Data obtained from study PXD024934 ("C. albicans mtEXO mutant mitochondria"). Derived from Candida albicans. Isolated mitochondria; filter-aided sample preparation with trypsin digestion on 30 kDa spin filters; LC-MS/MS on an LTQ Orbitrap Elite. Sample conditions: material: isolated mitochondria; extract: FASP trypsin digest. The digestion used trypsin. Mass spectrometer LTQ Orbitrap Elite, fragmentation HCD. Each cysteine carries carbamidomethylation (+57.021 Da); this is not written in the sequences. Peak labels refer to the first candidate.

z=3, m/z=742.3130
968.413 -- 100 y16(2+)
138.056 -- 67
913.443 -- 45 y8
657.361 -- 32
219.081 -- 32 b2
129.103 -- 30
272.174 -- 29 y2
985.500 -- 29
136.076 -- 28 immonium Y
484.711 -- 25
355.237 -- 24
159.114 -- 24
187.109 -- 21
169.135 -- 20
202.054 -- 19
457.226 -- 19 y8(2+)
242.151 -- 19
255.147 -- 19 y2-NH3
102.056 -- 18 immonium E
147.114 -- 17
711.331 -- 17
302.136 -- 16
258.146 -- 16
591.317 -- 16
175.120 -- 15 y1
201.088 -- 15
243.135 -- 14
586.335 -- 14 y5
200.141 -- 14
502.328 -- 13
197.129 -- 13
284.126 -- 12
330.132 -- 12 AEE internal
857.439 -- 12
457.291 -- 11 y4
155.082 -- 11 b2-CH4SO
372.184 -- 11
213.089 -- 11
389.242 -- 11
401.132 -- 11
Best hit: AM(+15.99)AEELEYDDEPDDEGKPR, 90%
PTMs: oxidation on M2
Formula: C91H137N23O40S
Theoretical neutral mass: 2223.9114 Da
Precursor error: +2.6 ppm
Share of listed intensity explained: 40%
Protein match: Cytochrome b-c1 complex catalytic subunit, mitochondrial (CYT1, A0A1D8PHA3)
Protein positions: 108-126
Precursor neutral mass: 2223.917 Da